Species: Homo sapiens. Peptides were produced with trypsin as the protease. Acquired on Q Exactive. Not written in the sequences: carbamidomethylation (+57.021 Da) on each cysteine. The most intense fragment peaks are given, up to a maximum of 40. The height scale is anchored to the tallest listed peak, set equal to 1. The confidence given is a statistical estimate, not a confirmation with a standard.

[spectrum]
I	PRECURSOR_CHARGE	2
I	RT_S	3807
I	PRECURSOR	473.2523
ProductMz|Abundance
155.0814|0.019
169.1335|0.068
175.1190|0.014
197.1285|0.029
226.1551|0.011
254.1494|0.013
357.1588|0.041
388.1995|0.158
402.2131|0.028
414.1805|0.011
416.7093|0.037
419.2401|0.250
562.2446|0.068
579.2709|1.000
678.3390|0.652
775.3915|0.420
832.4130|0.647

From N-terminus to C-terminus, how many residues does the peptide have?
8 residues in total.

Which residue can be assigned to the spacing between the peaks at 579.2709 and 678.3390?
With a residue mass of 99.0684, valine (V) matches the gap of 99.0681.

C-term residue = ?
Residue: arginine (R).

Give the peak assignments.
175.12: y1 +R | 419.24: y3 +PF | 579.27: y4 +C | 678.34: y5 +V | 775.39: y6 +P | 388.20: y6(2+) | 832.41: y7 +G | 416.71: y7(2+) | 402.21: y3-NH3 | 562.24: y4-NH3 | 155.08: int GP | 169.13: int PV-CO | 197.13: int PV | 254.15: int GPV | 357.16: int PVC | 414.18: int GPVC

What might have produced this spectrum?
LGPVCPFR (very high)

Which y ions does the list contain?
y1, y3, y4, y5, y6 and y7.